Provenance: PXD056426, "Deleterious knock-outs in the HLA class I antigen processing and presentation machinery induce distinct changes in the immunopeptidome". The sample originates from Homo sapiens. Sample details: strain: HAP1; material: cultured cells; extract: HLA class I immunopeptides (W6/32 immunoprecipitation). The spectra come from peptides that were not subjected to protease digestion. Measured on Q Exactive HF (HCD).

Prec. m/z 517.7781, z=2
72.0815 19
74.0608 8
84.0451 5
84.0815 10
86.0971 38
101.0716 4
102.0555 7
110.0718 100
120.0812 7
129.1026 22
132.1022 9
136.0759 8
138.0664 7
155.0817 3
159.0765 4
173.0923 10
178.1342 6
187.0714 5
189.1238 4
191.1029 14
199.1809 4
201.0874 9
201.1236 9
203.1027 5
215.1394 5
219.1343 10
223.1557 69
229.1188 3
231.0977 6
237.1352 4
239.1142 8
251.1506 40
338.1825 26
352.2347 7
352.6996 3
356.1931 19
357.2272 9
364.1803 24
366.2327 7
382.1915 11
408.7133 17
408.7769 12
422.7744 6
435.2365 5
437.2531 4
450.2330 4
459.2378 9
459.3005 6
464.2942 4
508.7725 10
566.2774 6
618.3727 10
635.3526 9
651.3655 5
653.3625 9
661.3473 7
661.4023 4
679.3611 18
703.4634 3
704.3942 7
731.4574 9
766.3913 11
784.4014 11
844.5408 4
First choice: HIMPTVHTV [very strong, 99%]
Precursor error: +3.6 ppm
Matched intensity: 66%
Protein match: Activity-dependent neuroprotector homeobox protein 2 (ADNP2, Q6IQ32)
Position in protein: 899-907
Organism: Homo sapiens
Order not fixed by the main ion series: H1-I2, P4-V6
Peaks accounted for:
72.0815 19 immonium V
74.0608 8 immonium T
84.0451 5 unknown
84.0815 10 unknown
86.0971 38 immonium L/I
101.0716 4 unknown
102.0555 7 unknown
110.0718 100 immonium H
120.0812 7 unknown
129.1026 22 unknown
132.1022 9 unknown
136.0759 8 unknown
138.0664 7 unknown
155.0817 3 unknown
159.0765 4 unknown
173.0923 10 unknown
178.1342 6 unknown
187.0714 5 unknown
189.1238 4 unknown
191.1029 14 unknown
199.1809 4 unknown
201.0874 9 unknown
201.1236 9 y2-H2O
203.1027 5 unknown
215.1394 5 unknown
219.1343 10 y2
223.1557 69 a2
229.1188 3 unknown
231.0977 6 unknown
237.1352 4 internal VH
239.1142 8 internal HT
251.1506 40 b2
338.1825 26 y3-H2O
352.2347 7 unknown
352.6996 3 unknown
356.1931 19 y3
357.2272 9 unknown
364.1803 24 b3-H2O
366.2327 7 unknown
382.1915 11 b3
408.7133 17 b7^2
408.7769 12 unknown
422.7744 6 unknown
435.2365 5 internal PTVH
437.2531 4 y4-H2O
450.2330 4 b8-H2O^2
459.2378 9 b8^2
459.3005 6 unknown
464.2942 4 unknown
508.7725 10 precursor-H2O^2
566.2774 6 unknown
618.3727 10 unknown
635.3526 9 y6-H2O
651.3655 5 a6
653.3625 9 y6
661.3473 7 b6-H2O
661.4023 4 unknown
679.3611 18 b6
703.4634 3 unknown
704.3942 7 unknown
731.4574 9 unknown
766.3913 11 y7-H2O
784.4014 11 y7
844.5408 4 unknown